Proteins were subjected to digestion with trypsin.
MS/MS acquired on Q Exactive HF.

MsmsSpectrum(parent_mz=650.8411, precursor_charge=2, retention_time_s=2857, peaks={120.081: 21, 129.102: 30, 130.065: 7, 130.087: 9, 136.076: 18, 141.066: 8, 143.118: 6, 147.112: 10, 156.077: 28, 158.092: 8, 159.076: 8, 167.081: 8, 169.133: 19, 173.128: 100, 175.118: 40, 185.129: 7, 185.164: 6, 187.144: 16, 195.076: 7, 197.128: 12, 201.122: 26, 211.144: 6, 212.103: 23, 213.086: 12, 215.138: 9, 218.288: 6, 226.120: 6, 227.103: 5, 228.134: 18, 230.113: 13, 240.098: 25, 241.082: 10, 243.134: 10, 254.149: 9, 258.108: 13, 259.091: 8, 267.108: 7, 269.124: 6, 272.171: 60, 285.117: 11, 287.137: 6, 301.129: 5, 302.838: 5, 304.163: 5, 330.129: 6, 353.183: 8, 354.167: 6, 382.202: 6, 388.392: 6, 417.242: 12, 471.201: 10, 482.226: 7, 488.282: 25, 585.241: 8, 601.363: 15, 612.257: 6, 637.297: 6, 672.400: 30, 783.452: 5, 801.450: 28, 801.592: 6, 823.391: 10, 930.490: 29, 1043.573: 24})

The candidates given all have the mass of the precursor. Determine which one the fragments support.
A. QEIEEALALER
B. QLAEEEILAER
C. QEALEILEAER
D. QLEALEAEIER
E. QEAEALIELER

Best fit: A
Ion types: b and y; matched: 10 for A, 4 for B, 4 for C, 4 for D and 5 for E.

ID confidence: 99%
Assigned peaks: y1 = 175.118, y6 = 672.400, y8 = 930.490, y7 = 801.450, b2-H2O = 240.098, y4 = 488.282, y9 = 1043.573, y5 = 601.363, a2 = 230.113, b2 = 258.108, y3 = 417.242, b2-NH3 = 241.082, b3-H2O = 353.183, y1-NH3 = 158.092, b4-H2O = 482.226, b5-NH3 = 612.257, y2-NH3 = 287.137, EEA internal = 330.129, b3-NH3 = 354.167, y2 = 304.163